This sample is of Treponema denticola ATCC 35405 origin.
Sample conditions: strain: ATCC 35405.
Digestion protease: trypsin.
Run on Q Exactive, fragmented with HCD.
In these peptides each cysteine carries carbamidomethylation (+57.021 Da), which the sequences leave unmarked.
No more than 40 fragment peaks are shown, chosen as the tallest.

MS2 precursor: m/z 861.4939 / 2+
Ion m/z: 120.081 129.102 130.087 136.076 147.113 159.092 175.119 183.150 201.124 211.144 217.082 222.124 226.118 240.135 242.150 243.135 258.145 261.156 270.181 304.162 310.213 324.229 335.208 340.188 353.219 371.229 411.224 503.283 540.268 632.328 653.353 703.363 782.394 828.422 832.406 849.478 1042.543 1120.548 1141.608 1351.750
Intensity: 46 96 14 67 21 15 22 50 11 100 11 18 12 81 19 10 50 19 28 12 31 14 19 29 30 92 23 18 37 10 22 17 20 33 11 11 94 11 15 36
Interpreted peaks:
* 147.113 = y1
* 261.156 = y2
* 503.283 = y4
* 632.328 = y5
* 703.363 = y6
* 832.406 = y7
* 1042.543 = y9
* 1141.608 = y10
* 1351.750 = y12
* 258.145 = b2
* 371.229 = b3
* 129.102 = y1-H2O
* 130.087 = y1-NH3
* 240.135 = b2-H2O
* 353.219 = b3-H2O
* 310.213 = PLV internal
* 324.229 = LPL internal
* 340.188 = PLE internal
* 411.224 = PLEA internal
* 540.268 = PLEAE internal
* 653.353 = PLEAEL internal
Leading candidate: EKLPLVPLEAELENK - fairly confident
Mods: none
Elemental formula: C78H132N18O25
Theoretical neutral mass: 1720.9611 Da
Error: +7.0 ppm
Protein's organism: Treponema denticola
Stretches of unproven order: E1-K2, P4-L5, P7-L8, L12-E13